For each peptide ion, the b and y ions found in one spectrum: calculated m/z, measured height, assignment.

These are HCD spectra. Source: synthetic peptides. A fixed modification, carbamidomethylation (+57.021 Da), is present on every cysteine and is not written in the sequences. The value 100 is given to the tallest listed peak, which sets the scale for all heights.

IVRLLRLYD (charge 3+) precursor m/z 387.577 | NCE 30
m/z 134.045 (6) y_1
m/z 297.108 (2) y_2
m/z 369.261 (2) b_3
m/z 376.269 (19) b_6++
m/z 432.811 (4) b_7++
m/z 474.785 (13) y_7++
m/z 514.342 (4) b_8++
m/z 524.319 (100) y_8++
m/z 566.293 (3) y_4
m/z 679.377 (1) y_5
m/z 792.461 (4) y_6

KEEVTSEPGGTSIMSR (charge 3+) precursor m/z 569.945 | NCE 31
m/z 175.119 (5) y_1
m/z 258.145 (5) b_2
m/z 262.151 (6) y_2
m/z 387.187 (5) b_3
m/z 393.191 (28) y_3
m/z 453.229 (100) y_9++
m/z 486.256 (9) b_4
m/z 506.276 (19) y_4
m/z 558.264 (3) b_11++
m/z 587.304 (11) b_5
m/z 593.308 (36) y_5
m/z 674.336 (14) b_6
m/z 694.355 (14) y_6
m/z 751.377 (28) y_7
m/z 767.359 (5) b_15++
m/z 803.378 (55) b_7
m/z 808.398 (55) y_8
m/z 905.451 (39) y_9
m/z 957.452 (3) b_9
m/z 1014.474 (4) b_10

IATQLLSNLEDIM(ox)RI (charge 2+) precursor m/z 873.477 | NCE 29
m/z 132.102 (7) y_1
m/z 185.128 (21) b_2
m/z 286.176 (11) b_3
m/z 414.235 (51) b_4
m/z 527.319 (47) b_5
m/z 548.323 (25) y_4
m/z 640.403 (12) b_6
m/z 663.349 (19) y_5
m/z 781.416 (9) y_13++
m/z 792.392 (29) y_6
m/z 807.930 (19) b_14++
m/z 841.478 (13) b_8
m/z 905.476 (16) y_7
m/z 1019.519 (28) y_8
m/z 1106.551 (100) y_9
m/z 1219.635 (68) y_10
m/z 1332.719 (31) y_11

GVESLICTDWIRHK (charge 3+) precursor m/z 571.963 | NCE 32
m/z 147.113 (12) y_1
m/z 157.097 (75) b_2
m/z 284.172 (19) y_2
m/z 286.140 (10) b_3
m/z 370.222 (5) y_5++
m/z 373.172 (5) b_4
m/z 440.273 (34) y_3
m/z 478.259 (10) y_7++
m/z 486.256 (3) b_5
m/z 553.357 (16) y_4
m/z 558.274 (90) y_8++
m/z 614.816 (81) y_9++
m/z 671.358 (32) y_10++
m/z 714.874 (76) y_11++
m/z 715.858 (32) b_12++
m/z 739.436 (47) y_5
m/z 779.396 (100) y_12++
m/z 854.463 (25) y_6
m/z 955.511 (48) y_7
m/z 1115.542 (77) y_8
m/z 1228.625 (20) y_9
m/z 1274.609 (4) b_11

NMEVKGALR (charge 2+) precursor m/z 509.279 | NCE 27
m/z 175.119 (16) y_1
m/z 246.091 (70) b_2
m/z 272.682 (2) y_5++
m/z 288.203 (4) y_2
m/z 322.216 (6) y_6++
m/z 359.240 (5) y_3
m/z 375.133 (66) b_3
m/z 386.737 (29) y_7++
m/z 416.262 (74) y_4
m/z 452.258 (60) y_8++
m/z 474.202 (20) b_4
m/z 544.357 (81) y_5
m/z 643.425 (80) y_6
m/z 659.318 (1) b_6
m/z 730.355 (2) b_7
m/z 772.468 (100) y_7
m/z 843.439 (4) b_8
m/z 903.508 (3) y_8

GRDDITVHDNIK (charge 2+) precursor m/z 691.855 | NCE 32
m/z 147.113 (8) y_1
m/z 214.130 (3) b_2
m/z 260.197 (5) y_2
m/z 329.157 (4) b_3
m/z 374.240 (16) y_3
m/z 444.184 (17) b_4
m/z 447.725 (11) b_8++
m/z 489.267 (13) y_4
m/z 505.239 (41) b_9++
m/z 557.268 (5) b_5
m/z 562.260 (100) b_10++
m/z 618.802 (29) b_11++
m/z 626.326 (13) y_5
m/z 658.315 (8) b_6
m/z 725.394 (3) y_6
m/z 757.384 (26) b_7
m/z 826.442 (4) y_7
m/z 894.443 (11) b_8
m/z 939.526 (5) y_8
m/z 1009.470 (16) b_9
m/z 1054.553 (2) y_9
m/z 1123.513 (4) b_10
m/z 1169.580 (2) y_10
m/z 1236.597 (2) b_11

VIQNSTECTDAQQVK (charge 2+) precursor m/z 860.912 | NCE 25
m/z 147.113 (15) y_1
m/z 213.160 (18) b_2
m/z 246.181 (14) y_2
m/z 341.218 (35) b_3
m/z 374.240 (17) y_3
m/z 455.261 (13) b_4
m/z 502.298 (11) y_4
m/z 542.293 (21) b_5
m/z 573.336 (14) y_5
m/z 643.341 (6) b_6
m/z 688.362 (15) y_6
m/z 690.807 (1) y_12++
m/z 754.836 (100) y_13++
m/z 772.384 (10) b_7
m/z 789.410 (18) y_7
m/z 811.378 (11) y_14++
m/z 932.414 (6) b_8
m/z 949.441 (46) y_8
m/z 1033.462 (3) b_9
m/z 1078.483 (32) y_9
m/z 1179.531 (37) y_10
m/z 1219.526 (7) b_11
m/z 1266.563 (31) y_11
m/z 1347.584 (4) b_12
m/z 1380.606 (39) y_12
m/z 1475.643 (3) b_13
m/z 1508.665 (6) y_13

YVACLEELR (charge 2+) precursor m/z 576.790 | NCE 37
m/z 175.119 (16) y_1
m/z 263.139 (22) b_2
m/z 288.203 (21) y_2
m/z 334.176 (3) b_3
m/z 410.205 (2) y_6++
m/z 417.246 (10) y_3
m/z 546.288 (15) y_4
m/z 659.372 (24) y_5
m/z 819.403 (24) y_6
m/z 890.440 (100) y_7
m/z 989.508 (10) y_8

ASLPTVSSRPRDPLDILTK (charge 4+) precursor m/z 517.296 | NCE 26
m/z 147.113 (1) y_1
m/z 159.076 (3) b_2
m/z 474.329 (1) y_4
m/z 566.656 (3) y_15+++
m/z 599.007 (100) y_16+++
m/z 636.702 (19) y_17+++
m/z 665.713 (14) y_18+++
m/z 799.492 (2) y_7

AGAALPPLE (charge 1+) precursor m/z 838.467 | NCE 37
m/z 200.103 (13) b_3
m/z 261.145 (7) y_2
m/z 271.140 (10) b_4
m/z 358.197 (37) y_3
m/z 455.250 (100) y_4

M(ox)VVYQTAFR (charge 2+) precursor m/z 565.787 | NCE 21
m/z 175.119 (5) y_1
m/z 247.111 (56) b_2
m/z 322.187 (7) y_2
m/z 346.180 (60) b_3
m/z 393.224 (5) y_3
m/z 442.735 (3) y_7++
m/z 494.272 (15) y_4
m/z 509.243 (7) b_4
m/z 622.331 (22) y_5
m/z 637.301 (5) b_5
m/z 738.349 (2) b_6
m/z 785.394 (91) y_6
m/z 809.386 (2) b_7
m/z 884.462 (100) y_7
m/z 983.531 (6) y_8

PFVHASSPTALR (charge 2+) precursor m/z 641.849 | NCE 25
m/z 175.119 (8) y_1
m/z 245.128 (46) b_2
m/z 288.203 (2) y_2
m/z 344.197 (34) b_3
m/z 470.254 (100) y_9++
m/z 481.256 (33) b_4
m/z 498.251 (1) b_10++
m/z 519.788 (69) y_10++
m/z 552.293 (35) b_5
m/z 554.793 (2) b_11++
m/z 557.341 (16) y_5
m/z 593.322 (26) y_11++
m/z 639.325 (11) b_6
m/z 644.373 (20) y_6
m/z 726.357 (8) b_7
m/z 731.405 (69) y_7
m/z 802.442 (87) y_8
m/z 939.501 (72) y_9
m/z 995.495 (2) b_10
m/z 1038.569 (15) y_10
m/z 1108.579 (5) b_11
m/z 1185.637 (2) y_11

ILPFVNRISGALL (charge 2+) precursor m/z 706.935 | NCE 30
m/z 132.102 (9) y_1
m/z 227.175 (27) b_2
m/z 245.186 (26) y_2
m/z 324.228 (2) b_3
m/z 460.277 (2) y_5
m/z 584.846 (9) b_11++
m/z 593.851 (100) y_11++
m/z 650.393 (6) y_12++
m/z 729.462 (2) y_7
m/z 840.509 (4) b_7
m/z 843.505 (19) y_8
m/z 953.593 (4) b_8
m/z 1040.625 (3) b_9
m/z 1089.641 (17) y_10
m/z 1168.684 (13) b_11
m/z 1186.694 (81) y_11
m/z 1281.768 (2) b_12